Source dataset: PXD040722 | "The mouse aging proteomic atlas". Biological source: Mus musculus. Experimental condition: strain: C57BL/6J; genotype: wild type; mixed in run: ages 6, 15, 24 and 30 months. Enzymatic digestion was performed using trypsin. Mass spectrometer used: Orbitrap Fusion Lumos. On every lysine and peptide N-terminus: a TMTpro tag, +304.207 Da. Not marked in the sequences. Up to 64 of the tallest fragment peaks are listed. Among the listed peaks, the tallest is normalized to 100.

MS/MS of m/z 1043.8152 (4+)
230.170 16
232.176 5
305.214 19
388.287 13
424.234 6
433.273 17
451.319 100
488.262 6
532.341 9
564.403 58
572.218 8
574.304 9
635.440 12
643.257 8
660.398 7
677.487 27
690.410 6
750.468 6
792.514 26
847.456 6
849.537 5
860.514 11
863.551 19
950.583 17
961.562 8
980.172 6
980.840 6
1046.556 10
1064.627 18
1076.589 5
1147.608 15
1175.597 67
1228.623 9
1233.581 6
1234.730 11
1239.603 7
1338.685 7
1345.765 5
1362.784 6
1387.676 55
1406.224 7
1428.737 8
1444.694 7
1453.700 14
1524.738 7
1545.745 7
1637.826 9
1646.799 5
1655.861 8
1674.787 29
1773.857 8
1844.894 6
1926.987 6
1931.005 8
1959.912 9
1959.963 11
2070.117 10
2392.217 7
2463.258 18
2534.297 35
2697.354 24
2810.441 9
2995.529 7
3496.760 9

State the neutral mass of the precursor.
4171.232 Da [(m/z − 1.00728) × 4].

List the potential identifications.
QREEQAEPDGTEVADKAAYLQGLNSADLLK (99%)

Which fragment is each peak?
whole tag at 305.214, b4^2+ at 424.234, b1 at 433.273, y1 at 451.319, b5^2+ at 488.262, y2 at 564.403, y3 at 677.487, internal ADKA at 690.410, y4 at 792.514, b4 at 847.456, y5 at 863.551, y6 at 950.583, b21^3+ at 980.172, b6 at 1046.556, y7 at 1064.627, a7 at 1147.608, b7 at 1175.597, y9 at 1234.730, y10-NH3 at 1345.765, y10 at 1362.784, b9 at 1387.676, b10 at 1444.694, b11 at 1545.745, a12 at 1646.799, b12 at 1674.787, b13 at 1773.857, b14 at 1844.894, b15 at 1959.912, b16 at 2392.217, b17 at 2463.258, b18 at 2534.297, b19 at 2697.354, b20 at 2810.441, b22 at 2995.529

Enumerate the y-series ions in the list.
y1, y2, y3, y4, y5, y6, y7, y9 and y10.

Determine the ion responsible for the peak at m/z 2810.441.
You are looking at b20 at m/z 2810.441, which corresponds to the first 20 residues (QREEQAEPDGTEVADKAAYL), charge 1+.

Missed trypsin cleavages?
The missed-cleavage count is 2, with no cut after R2 and K16.

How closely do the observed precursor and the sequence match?
We calculate m/z 1043.8127, so the error is +2.4 ppm.